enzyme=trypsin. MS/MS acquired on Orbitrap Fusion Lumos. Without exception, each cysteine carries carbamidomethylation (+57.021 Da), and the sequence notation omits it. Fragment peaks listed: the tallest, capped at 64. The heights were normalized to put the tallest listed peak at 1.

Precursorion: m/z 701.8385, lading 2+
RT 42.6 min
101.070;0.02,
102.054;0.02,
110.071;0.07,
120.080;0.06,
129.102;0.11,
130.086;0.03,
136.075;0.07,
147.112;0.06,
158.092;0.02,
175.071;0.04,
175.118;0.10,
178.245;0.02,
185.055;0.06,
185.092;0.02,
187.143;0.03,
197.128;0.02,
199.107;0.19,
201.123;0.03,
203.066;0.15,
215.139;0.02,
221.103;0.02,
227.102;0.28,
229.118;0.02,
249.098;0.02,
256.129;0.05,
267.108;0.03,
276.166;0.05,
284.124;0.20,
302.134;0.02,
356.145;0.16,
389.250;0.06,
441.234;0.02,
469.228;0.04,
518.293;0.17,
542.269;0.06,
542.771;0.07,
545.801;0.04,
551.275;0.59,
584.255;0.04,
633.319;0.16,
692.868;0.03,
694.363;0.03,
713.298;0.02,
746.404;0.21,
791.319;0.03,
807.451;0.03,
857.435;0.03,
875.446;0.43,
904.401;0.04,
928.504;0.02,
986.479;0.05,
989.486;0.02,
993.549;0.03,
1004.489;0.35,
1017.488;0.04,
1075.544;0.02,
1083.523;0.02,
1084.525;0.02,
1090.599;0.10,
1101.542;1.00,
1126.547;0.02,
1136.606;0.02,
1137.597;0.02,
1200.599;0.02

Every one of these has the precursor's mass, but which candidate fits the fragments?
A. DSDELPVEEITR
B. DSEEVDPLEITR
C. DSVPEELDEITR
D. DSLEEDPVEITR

Result: C, DSVPEELDEITR. Tally of matched b and y ions: 7 for A, 6 for B, 13 for C and 6 for D.

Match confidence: secure
Explained peaks: {"y9": 1101.542, "y9²⁺": 551.275, "y7": 875.446, "y8": 1004.489, "int PE": 227.102, "y6": 746.404, "b3-H2O": 284.124, "int PE-CO": 199.107, "y4": 518.293, "y5": 633.319, "int PEE": 356.145, "b2": 203.066, "y1": 175.118, "y9-H2O²⁺ isotope": 542.771, "y9-H2O²⁺": 542.269, "y3": 389.250, "b2-H2O": 185.055, "y2": 276.166, "y8-H2O": 986.479, "int PEELD": 584.255, "a2": 175.071, "int PEEL": 469.228, "y7-H2O": 857.435, "int IT-CO": 187.143, "int LD-CO": 201.123, "b3": 302.134, "immonium E": 102.054, "y10": 1200.599, "int VP": 197.128, "int IT": 215.139, "int LD": 229.118, "int PEELDE": 713.298, "y9-NH3": 1084.525, "y9-H2O": 1083.523, "y1-NH3": 158.092}